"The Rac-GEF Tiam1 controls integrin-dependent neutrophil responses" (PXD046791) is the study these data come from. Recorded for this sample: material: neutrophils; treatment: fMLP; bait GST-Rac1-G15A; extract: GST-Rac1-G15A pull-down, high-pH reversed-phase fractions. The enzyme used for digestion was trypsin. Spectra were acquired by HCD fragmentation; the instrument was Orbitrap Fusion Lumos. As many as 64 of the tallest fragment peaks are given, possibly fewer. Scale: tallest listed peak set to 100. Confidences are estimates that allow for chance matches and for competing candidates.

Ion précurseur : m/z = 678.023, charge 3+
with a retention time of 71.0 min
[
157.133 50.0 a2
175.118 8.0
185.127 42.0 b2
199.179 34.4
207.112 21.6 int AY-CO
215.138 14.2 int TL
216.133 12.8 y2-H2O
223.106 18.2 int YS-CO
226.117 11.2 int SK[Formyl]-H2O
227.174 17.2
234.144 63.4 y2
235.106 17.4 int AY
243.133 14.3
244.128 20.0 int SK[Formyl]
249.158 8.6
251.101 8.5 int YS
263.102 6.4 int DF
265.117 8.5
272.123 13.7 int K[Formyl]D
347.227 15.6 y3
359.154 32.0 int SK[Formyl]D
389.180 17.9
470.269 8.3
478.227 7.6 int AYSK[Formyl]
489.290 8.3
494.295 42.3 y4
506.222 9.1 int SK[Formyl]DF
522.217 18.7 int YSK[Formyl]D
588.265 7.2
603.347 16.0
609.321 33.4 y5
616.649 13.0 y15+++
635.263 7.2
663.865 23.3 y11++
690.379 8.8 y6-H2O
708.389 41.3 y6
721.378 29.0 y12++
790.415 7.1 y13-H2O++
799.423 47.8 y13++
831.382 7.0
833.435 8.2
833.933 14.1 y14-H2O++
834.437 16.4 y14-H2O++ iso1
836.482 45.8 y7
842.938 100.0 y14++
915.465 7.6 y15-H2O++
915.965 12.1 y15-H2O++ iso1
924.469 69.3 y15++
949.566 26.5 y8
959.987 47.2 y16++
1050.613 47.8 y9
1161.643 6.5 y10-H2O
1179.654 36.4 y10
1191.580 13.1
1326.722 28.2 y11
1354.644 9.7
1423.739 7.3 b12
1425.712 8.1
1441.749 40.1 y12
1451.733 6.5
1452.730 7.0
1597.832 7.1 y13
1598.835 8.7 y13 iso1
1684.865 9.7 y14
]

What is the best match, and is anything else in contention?
IAYSK[Formyl]DFETLKVDFLSK
P(correct): 90%